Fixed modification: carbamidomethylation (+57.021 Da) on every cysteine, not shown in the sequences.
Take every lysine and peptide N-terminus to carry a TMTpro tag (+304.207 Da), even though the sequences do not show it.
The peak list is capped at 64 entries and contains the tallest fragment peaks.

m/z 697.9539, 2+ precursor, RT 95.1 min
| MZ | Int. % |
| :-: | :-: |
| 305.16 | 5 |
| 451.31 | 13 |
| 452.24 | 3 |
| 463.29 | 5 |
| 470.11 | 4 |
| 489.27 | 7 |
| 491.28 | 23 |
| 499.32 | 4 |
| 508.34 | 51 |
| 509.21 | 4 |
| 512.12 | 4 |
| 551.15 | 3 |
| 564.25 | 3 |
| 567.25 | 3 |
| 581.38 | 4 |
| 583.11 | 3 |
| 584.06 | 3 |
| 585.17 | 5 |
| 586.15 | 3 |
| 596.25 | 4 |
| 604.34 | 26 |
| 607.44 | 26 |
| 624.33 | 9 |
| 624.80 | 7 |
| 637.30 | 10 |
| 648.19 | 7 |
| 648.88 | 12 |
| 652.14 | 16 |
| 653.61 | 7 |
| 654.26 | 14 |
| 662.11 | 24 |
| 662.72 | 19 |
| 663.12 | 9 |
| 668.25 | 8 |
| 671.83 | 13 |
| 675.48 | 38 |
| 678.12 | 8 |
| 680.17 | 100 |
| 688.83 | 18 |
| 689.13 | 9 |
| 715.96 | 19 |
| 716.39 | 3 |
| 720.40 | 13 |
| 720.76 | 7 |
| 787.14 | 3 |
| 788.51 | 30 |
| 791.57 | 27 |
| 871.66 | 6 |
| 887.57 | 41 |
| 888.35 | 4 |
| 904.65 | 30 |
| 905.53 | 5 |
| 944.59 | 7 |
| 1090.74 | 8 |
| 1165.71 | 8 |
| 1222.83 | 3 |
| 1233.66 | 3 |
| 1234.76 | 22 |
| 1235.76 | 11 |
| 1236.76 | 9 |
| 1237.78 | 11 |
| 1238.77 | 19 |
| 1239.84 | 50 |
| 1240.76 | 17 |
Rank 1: WLALVGK
Match confidence: almost certain
Mods: only the fixed ones | Elemental formula: C55[13C]14H113N11[15N]4O14 | Monoisotopic mass: 1393.8943 Da | Explained intensity: 40% | Bond coverage: 6 of 6 | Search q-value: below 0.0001
Annotated peaks:
mz,ion
451.31,y1+
508.34,y2+
607.44,y3+
720.40,y4+
791.57,y5+
904.65,y6+
491.28,b1+
604.34,b2+
675.48,b3+
788.51,b4+
887.57,b5+
944.59,b6+
463.29,a1+
688.83,parent-H2O++
452.24,y1+ M+1
509.21,y2+ M+1
905.53,y6+ M+1

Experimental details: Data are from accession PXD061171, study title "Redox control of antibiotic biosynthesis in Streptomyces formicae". The sample was sourced from Streptomyces formicae. Proteins were proteolysed with trypsin. The spectra come from Orbitrap Eclipse, and fragmentation was by CID. MS2 resolution: low (0.5 m/z tolerance).